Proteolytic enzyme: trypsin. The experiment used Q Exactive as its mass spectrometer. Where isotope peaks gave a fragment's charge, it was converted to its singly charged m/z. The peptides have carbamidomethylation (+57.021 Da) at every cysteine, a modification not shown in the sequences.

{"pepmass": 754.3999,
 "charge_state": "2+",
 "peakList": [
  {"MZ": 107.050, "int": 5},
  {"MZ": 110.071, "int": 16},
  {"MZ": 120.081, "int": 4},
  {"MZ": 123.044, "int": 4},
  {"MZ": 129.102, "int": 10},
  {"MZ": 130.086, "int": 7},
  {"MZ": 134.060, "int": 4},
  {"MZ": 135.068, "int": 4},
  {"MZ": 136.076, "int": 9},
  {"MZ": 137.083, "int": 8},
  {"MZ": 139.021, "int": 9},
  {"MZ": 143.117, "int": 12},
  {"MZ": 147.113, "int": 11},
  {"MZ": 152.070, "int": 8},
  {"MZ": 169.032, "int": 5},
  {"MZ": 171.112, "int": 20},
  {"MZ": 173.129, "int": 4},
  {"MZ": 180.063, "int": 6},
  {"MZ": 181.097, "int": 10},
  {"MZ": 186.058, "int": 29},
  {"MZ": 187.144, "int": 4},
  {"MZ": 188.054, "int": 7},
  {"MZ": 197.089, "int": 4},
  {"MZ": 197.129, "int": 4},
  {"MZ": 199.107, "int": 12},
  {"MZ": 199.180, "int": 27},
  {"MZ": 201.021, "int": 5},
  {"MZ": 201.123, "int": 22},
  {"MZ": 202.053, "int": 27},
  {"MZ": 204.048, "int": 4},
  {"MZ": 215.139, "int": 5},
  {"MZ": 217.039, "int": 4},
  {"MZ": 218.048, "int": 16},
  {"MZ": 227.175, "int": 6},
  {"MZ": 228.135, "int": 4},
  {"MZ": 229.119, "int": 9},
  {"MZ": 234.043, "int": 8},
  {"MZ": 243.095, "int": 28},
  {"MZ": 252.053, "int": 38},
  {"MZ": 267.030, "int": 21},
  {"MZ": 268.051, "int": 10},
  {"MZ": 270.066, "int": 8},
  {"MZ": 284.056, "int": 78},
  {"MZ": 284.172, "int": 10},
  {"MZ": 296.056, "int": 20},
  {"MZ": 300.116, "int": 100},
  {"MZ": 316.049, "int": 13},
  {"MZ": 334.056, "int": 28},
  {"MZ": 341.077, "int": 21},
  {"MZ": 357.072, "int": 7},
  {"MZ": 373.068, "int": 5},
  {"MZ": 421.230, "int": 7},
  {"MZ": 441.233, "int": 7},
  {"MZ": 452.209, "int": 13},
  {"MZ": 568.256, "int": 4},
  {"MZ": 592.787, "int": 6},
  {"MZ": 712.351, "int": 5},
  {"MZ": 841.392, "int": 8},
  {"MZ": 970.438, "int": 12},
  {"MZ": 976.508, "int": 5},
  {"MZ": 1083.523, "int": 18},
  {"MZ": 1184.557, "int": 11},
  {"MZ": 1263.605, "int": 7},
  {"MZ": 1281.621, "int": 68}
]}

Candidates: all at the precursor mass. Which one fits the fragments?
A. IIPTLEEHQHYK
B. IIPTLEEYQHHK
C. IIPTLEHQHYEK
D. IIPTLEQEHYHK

B; IIPTLEEYQHHK.

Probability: 99%
Annotation: 147.113 y1, 284.172 y2, 421.230 y3, 712.351 y5, 841.392 y6, 970.438 y7, 1083.523 y8, 1184.557 y9, 592.787 y9++, 1281.621 y10, 227.175 b2, 129.102 y1-H2O, 130.086 y1-NH3, 1263.605 y10-H2O, 199.180 a2, 441.233 int. PTLE, 110.071 immonium H, 136.076 immonium Y